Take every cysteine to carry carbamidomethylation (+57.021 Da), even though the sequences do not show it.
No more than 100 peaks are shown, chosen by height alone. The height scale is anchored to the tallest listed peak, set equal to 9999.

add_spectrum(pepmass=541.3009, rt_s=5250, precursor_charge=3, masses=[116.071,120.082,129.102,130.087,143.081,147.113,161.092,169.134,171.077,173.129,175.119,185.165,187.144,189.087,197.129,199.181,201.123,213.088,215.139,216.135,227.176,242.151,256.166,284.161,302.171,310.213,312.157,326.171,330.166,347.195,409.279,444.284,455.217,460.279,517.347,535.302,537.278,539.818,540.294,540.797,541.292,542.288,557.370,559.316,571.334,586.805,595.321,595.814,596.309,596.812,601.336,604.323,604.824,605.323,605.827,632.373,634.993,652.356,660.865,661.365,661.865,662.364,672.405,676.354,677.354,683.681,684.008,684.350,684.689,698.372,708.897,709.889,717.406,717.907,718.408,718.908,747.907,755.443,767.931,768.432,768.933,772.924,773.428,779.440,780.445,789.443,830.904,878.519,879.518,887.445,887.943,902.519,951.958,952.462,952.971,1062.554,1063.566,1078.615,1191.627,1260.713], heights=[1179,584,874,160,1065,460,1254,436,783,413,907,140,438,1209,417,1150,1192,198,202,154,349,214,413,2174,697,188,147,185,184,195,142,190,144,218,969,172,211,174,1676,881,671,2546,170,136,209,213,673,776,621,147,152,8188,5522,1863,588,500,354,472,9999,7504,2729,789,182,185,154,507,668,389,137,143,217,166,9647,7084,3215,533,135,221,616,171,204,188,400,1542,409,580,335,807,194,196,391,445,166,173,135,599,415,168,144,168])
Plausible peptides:
1. STLIQCLIRNFTR | secure, 99%
Modified residues: only the fixed ones; Elemental formula: C70H120N22O20S; Bonds covered: 8 of 12; From protein: Ribosome biogenesis protein BMS1 homolog (BMS1, Q14692); Location: 96-108; Organism: Homo sapiens; Observed mass: 1620.881 Da
Ions assigned: immonium F at 120.082, a2 at 161.092, b2-H2O at 171.077, y1 at 175.119, internal TL-CO at 187.144, b2 at 189.087, internal TL-H2O at 197.129, internal LI-CO at 199.181, internal TL at 215.139, internal LI at 227.176, internal IQ at 242.151, b3-H2O at 284.161, b3 at 302.171, y5²⁺ at 347.195, y7²⁺ at 460.279, precursor-H2O³⁺ at 535.302, y4 at 537.278, y9-H2O²⁺ at 595.321, y9-NH3²⁺ at 595.814, y9²⁺ at 604.323, y9²⁺ M+1 at 604.824, y9²⁺ M+2 at 605.323, y9²⁺ M+3 at 605.827, y10-NH3²⁺ at 652.356, y10²⁺ at 660.865, y10²⁺ M+1 at 661.365, y10²⁺ M+2 at 661.865, y10²⁺ M+3 at 662.364, y5-NH3 at 676.354, y5-NH3 M+1 at 677.354, y11-NH3²⁺ at 708.897, y11²⁺ at 717.406, y11²⁺ M+1 at 717.907, y11²⁺ M+2 at 718.408, y11²⁺ M+3 at 718.908, y12²⁺ at 767.931, y12²⁺ M+1 at 768.432, y12²⁺ M+2 at 768.933, y6-NH3 at 789.443, y7-NH3 at 902.519, y8-NH3 at 1062.554, y8-NH3 M+1 at 1063.566

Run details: Source species: Homo sapiens. The sample: strain: U2OS; treatment: hydroxyurea; time: 24 h; extract: His10-SUMO-2 conjugate purification (denaturing). Cleavage enzyme: trypsin. The peptide ions were fragmented by HCD.